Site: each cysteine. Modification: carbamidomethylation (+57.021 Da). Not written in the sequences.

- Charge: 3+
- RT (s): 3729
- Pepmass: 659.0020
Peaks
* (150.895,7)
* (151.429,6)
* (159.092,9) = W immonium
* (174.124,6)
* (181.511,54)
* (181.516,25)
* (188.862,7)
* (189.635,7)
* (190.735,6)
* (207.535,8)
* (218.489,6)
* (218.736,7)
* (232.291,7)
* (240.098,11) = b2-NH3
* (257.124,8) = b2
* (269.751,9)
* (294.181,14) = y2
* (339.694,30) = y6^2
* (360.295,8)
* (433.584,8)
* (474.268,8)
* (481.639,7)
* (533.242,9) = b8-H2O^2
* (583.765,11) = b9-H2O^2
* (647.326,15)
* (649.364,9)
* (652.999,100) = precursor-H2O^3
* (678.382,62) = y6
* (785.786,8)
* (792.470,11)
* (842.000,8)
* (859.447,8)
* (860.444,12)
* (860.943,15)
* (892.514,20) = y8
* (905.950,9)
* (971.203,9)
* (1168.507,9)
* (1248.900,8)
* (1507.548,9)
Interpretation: QQEEREPWTLPSSIFK, 90%
Modified residues: none | Molecular formula: C89H135N23O28 | Precursor mass error: -0.3 ppm | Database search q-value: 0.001 | Observed mass: 1973.984 Da | Stretches of unproven order: E3-W8, T9-L10, P11-I14, F15-K16

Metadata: Organism(s): Chlamydomonas reinhardtii. The sample: strain: CC-4422 (dhc1b-3, mt+); genotype: dhc1b-3 temperature-sensitive dynein-2 heavy chain mutant; material: cilia; treatment: 34 °C for 10 hours, in situ DSSO cross-linking; medium: Tris-acetate-phosphate (TAP); extract: DSSO cross-linked peptides, size exclusion chromatography fraction; fraction: SEC B12. The proteins were cleaved with trypsin. Spectra were acquired on Orbitrap Eclipse.